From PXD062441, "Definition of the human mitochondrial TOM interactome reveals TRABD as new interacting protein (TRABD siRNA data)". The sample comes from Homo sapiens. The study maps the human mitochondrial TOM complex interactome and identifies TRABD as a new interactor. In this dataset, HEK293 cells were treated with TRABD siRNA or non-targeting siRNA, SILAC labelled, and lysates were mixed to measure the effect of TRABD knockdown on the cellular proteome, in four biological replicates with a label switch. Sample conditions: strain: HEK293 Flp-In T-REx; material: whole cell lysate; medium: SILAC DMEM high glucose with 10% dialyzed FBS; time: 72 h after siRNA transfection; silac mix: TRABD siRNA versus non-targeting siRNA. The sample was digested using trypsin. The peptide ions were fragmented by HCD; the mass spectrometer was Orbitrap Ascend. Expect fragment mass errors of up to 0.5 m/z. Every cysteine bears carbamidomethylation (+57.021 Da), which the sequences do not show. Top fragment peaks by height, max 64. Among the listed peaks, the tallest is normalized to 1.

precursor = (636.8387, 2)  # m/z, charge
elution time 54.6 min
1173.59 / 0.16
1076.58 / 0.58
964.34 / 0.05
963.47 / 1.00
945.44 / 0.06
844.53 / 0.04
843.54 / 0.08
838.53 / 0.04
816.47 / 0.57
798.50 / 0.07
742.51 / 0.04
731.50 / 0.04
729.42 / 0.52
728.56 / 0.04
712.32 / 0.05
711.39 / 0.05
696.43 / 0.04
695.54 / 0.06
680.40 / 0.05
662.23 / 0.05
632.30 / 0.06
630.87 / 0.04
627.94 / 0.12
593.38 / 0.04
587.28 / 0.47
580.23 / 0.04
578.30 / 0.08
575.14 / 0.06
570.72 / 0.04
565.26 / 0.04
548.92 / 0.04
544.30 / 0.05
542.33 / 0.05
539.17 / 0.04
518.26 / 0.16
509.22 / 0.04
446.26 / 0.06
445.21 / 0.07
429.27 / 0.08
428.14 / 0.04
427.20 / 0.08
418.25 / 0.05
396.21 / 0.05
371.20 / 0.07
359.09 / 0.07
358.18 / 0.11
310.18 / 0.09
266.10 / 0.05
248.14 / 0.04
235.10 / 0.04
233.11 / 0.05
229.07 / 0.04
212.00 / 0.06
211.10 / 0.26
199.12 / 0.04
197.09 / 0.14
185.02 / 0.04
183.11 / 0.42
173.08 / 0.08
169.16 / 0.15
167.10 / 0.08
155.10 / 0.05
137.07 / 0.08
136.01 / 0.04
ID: VPLFSPNFSEK(+8)
Estimated confidence: 99%
Close rivals: none
Formula: C54[13C]6H89N11[15N]2O17 | Cleavages seen: 9 of 10 | Species: Homo sapiens
Fragment matches: 155.10 is y1; 371.20 is y3; 518.26 is y4; 632.30 is y5; 729.42 is y6; 816.47 is y7; 963.47 is y8; 1076.58 is y9; 1173.59 is y10; 587.28 is y10²⁺; 197.09 is b2; 310.18 is b3; 544.30 is b5; 137.07 is y1-H2O; 266.10 is y2-H2O; 711.39 is y6-H2O; 945.44 is y8-H2O; 169.16 is a2; 429.27 is a4; 627.94 is precursor-H2O²⁺; 964.34 is y8 iso1